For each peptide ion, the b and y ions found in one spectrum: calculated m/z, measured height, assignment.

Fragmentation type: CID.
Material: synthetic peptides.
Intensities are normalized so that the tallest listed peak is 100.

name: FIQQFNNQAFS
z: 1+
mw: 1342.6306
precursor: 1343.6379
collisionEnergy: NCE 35
ions:
- [1238.5953, 100, "b10"]
- [1091.5269, 54, "b9"]
- [1020.4897, 29, "b8"]
- [664.3453, 11, "b5"]
- [1083.4854, 11, "y9"]
- [827.3682, 10, "y7"]
- [955.4268, 10, "y8"]
- [892.4312, 9, "b7"]
- [778.3882, 7, "b6"]
- [680.2998, 4, "y6"]
- [517.2769, 3, "b4"]

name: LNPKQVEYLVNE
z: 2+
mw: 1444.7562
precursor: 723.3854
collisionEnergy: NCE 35
ions:
- [609.8219, 100, "y10++"]
- [1184.6674, 87, "b10"]
- [592.8373, 40, "b10++"]
- [1085.5990, 40, "b9"]
- [972.5149, 33, "b8"]
- [543.3031, 30, "b9++"]
- [262.1034, 25, "y2"]
- [809.4516, 25, "b7"]
- [1218.6365, 24, "y10"]
- [649.8588, 22, "b11++"]
- [637.3192, 20, "y5"]
- [680.4090, 20, "b6"]
- [474.2558, 14, "y4"]
- [361.1718, 11, "y3"]
- [766.3618, 10, "y6"]
- [486.7611, 9, "b8++"]
- [228.1343, 8, "b2"]
- [666.8433, 7, "y11++"]
- [581.3406, 5, "b5"]
- [453.2820, 4, "b4"]
- [865.4302, 3, "y7"]
- [993.4888, 3, "y8"]

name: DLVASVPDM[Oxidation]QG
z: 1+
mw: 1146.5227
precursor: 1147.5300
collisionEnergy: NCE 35
ions:
- [563.2130, 100, "y5"]
- [749.3134, 6, "y7"]
- [820.3505, 6, "y8"]
- [662.2814, 4, "y6"]
- [1072.4979, 4, "b10"]
- [919.4189, 3, "y9"]
- [944.4393, 2, "b9"]
- [351.1333, 1, "y3"]
- [585.3243, 1, "b6"]
- [1032.5031, 1, "y10"]

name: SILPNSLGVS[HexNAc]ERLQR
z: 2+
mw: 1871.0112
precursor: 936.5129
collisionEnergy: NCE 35
ions:
- [779.9128, 100, "y12++"]
- [836.4548, 45, "y13++"]
- [572.3627, 30, "y4"]
- [1697.9069, 26, "b14"]
- [416.2616, 18, "y3"]
- [892.9969, 14, "y14++"]
- [991.5167, 9, "y6"]
- [1147.6066, 9, "y8"]
- [574.3069, 8, "y8++"]
- [1558.8184, 8, "y12"]
- [701.4053, 7, "y5"]
- [630.8489, 6, "y9++"]
- [674.3650, 6, "y10++"]
- [731.3864, 6, "y11++"]
- [725.4192, 5, "b7"]
- [728.8857, 5, "b12++"]
- [1090.5851, 5, "y7"]
- [545.7962, 4, "y7++"]
- [303.1775, 3, "y2"]
- [849.4570, 3, "b14++"]
- [1260.6907, 3, "y9"]
- [1456.7642, 3, "b12"]
- [1569.8483, 3, "b13"]
- [782.4407, 2, "b8"]
- [881.5091, 2, "b9"]
- [1347.7227, 2, "y10"]
- [1461.7656, 2, "y11"]
- [314.2074, 1, "b3"]
- [525.3031, 1, "b5"]
- [612.3351, 1, "b6"]

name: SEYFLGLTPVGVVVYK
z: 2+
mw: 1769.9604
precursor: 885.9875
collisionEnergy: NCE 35
ions:
- [860.5240, 100, "y8"]
- [961.5717, 97, "y9"]
- [1131.6772, 76, "y11"]
- [810.4033, 34, "b7"]
- [911.4509, 24, "b8"]
- [1074.6558, 20, "y10"]
- [640.2977, 17, "b5"]
- [1244.7612, 17, "y12"]
- [508.3130, 11, "y4"]
- [622.8843, 11, "y12++"]
- [664.4028, 11, "y6"]
- [697.3192, 10, "b6"]
- [1263.6620, 10, "b12"]
- [777.9501, 9, "y14++"]
- [1461.7988, 8, "b14"]
- [380.1452, 7, "b3"]
- [527.2136, 7, "b4"]
- [1107.5721, 6, "b10"]
- [1362.7303, 6, "b13"]
- [409.2445, 5, "y3"]
- [310.1761, 4, "y2"]
- [1391.8297, 4, "y13"]
- [696.4185, 3, "y13++"]
- [1624.8622, 3, "b15"]
- [481.2895, 2, "y9++"]
- [566.3422, 2, "y11++"]
- [607.3813, 1, "y5"]

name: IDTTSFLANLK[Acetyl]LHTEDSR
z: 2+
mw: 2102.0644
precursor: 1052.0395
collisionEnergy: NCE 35
ions:
- [857.4112, 100, "y7"]
- [744.3271, 99, "y6"]
- [1325.6808, 86, "y11"]
- [1027.5167, 80, "y8"]
- [1254.6437, 72, "y10"]
- [1841.9280, 48, "b16"]
- [937.9839, 38, "y16++"]
- [607.2682, 37, "y5"]
- [1496.8108, 37, "b13"]
- [887.4601, 32, "y15++"]
- [1140.6007, 30, "y9"]
- [1438.7649, 28, "y12"]
- [963.4782, 22, "b9"]
- [863.9542, 20, "b15++"]
- [836.9363, 18, "y14++"]
- [793.4203, 17, "y13++"]
- [1246.6677, 16, "b11"]
- [995.4974, 15, "y17++"]
- [1359.7518, 13, "b12"]
- [663.3441, 12, "y11++"]
- [1585.8333, 12, "y13"]
- [1726.9010, 12, "b15"]
- [506.2205, 11, "y4"]
- [665.3141, 11, "b6"]
- [849.4352, 11, "b8"]
- [1076.5623, 11, "b10"]
- [1597.8584, 11, "b14"]
- [778.3981, 10, "b7"]
- [921.4677, 8, "b16++"]
- [377.1779, 7, "y3"]
- [719.8860, 7, "y12++"]
- [799.4329, 6, "b14++"]
- [1928.9600, 6, "b17"]
- [570.8040, 4, "y9++"]
- [623.8375, 4, "b11++"]
- [1672.8654, 4, "y14"]
- [431.2137, 3, "b4"]
- [680.3796, 3, "b12++"]
- [330.1660, 2, "b3"]
- [518.2457, 2, "b5"]

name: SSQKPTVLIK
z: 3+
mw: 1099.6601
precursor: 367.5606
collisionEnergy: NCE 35
ions:
- [463.8053, 100, "y8++"]
- [507.3213, 95, "y9++"]
- [175.0713, 51, "b2"]
- [147.1128, 44, "y1"]
- [399.7760, 31, "y7++"]
- [335.7285, 28, "y6++"]
- [472.3493, 28, "y4"]
- [373.2809, 26, "y3"]
- [187.1441, 15, "y3++"]
- [260.1969, 15, "y2"]
- [303.1299, 13, "b3"]
- [477.7846, 13, "b9++"]
- [670.4498, 13, "y6"]
- [130.6021, 10, "y2++"]
- [216.1161, 10, "b4++"]
- [315.1663, 8, "b6++"]
- [421.2425, 8, "b8++"]
- [573.3970, 8, "y5"]
- [629.3253, 8, "b6"]
- [236.6783, 5, "y4++"]
- [264.6425, 5, "b5++"]
- [431.2249, 5, "b4"]
- [728.3937, 5, "b7"]
- [841.4778, 3, "b8"]

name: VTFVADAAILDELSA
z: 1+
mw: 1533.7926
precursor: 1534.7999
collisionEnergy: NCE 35
ions:
- [1358.7202, 100, "b13"]
- [1245.6361, 65, "b12"]
- [1445.7522, 65, "b14"]
- [888.4825, 44, "b9"]
- [1001.5666, 35, "b10"]
- [1116.5935, 16, "b11"]
- [775.3985, 13, "b8"]
- [902.4829, 9, "y9"]
- [1017.5099, 7, "y10"]
- [1334.6838, 5, "y13"]
- [1088.5470, 4, "y11"]
- [1435.7314, 3, "y14"]
- [760.4087, 2, "y7"]
- [831.4458, 2, "y8"]
- [1187.6154, 2, "y12"]
- [704.3614, 1, "b7"]

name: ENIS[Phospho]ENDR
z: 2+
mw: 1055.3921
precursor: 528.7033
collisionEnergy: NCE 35
ions:
- [700.2298, 100, "y5"]
- [407.1606, 50, "y6++"]
- [404.1888, 42, "y3"]
- [244.0928, 27, "b2"]
- [175.1190, 25, "y1"]
- [813.3138, 24, "y6"]
- [464.1820, 18, "y7++"]
- [357.1768, 14, "b3"]
- [290.1459, 11, "y2"]
- [882.2877, 10, "b7"]
- [927.3568, 5, "y7"]
- [350.6185, 3, "y5++"]
- [533.2314, 3, "y4"]
- [653.2178, 3, "b5"]
- [767.2607, 3, "b6"]